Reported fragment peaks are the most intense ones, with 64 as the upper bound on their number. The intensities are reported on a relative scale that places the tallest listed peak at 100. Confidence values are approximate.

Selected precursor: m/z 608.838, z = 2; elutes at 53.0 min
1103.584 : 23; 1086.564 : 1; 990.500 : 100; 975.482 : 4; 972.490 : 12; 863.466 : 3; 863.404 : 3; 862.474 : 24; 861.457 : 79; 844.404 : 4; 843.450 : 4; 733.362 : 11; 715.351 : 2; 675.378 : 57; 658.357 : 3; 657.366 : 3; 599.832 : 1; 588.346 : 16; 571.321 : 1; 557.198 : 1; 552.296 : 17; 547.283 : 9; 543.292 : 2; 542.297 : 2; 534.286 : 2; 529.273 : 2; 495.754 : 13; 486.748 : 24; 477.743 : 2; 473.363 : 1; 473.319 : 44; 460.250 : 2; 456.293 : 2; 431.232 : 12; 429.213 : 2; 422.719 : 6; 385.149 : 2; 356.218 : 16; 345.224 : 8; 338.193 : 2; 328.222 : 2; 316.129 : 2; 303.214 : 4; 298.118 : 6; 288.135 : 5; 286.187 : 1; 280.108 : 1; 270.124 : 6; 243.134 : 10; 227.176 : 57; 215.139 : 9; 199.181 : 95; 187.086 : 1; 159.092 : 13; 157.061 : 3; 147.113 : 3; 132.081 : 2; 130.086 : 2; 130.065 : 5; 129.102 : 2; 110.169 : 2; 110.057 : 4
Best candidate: ILEWSDGIRK [99%]
Molecular formula: C55H89N15O16
Theoretical neutral mass: 1215.6612 Da
Intensity explained: 87%
Bond coverage: 8 of 9
Source protein: Pyruvate, phosphate dikinase (GQ588_03370, A0A857DGC1)
Location: 523-532
Precursor neutral mass: 1215.661 Da
Ions assigned:
990.50	y8
199.18	a2
861.46	y7
675.38	y6
227.18	b2
473.32	y4
486.75	y8-H2O++
1103.58	y9
552.30	y9++
588.35	y5
356.22	b3
159.09	imm. W
495.75	y8++
972.49	y8-H2O
431.23	y7++
243.13	int(LE)
215.14	int(LE-CO)
422.72	y7-NH3++
298.12	int(EW-H2O)
288.14	int(EW-CO)
843.45	y7-H2O
303.21	y2
657.37	y6-H2O
147.11	y1
658.36	y6-NH3
542.30	b4
338.19	y6++
316.13	int(EW)
456.29	y4-NH3
429.21	int(LEW)
129.10	y1-H2O
328.22	a3
543.29	y9-H2O++
130.09	y1-NH3
1086.56	y9-NH3
286.19	y2-NH3
571.32	y5-NH3
599.83	parent-H2O++

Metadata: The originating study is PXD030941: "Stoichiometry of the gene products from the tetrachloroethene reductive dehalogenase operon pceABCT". This sample is of Dehalobacter restrictus origin. The digestion used trypsin. Mass spectrometer: Orbitrap Exploris 480. Fragmentation method: HCD.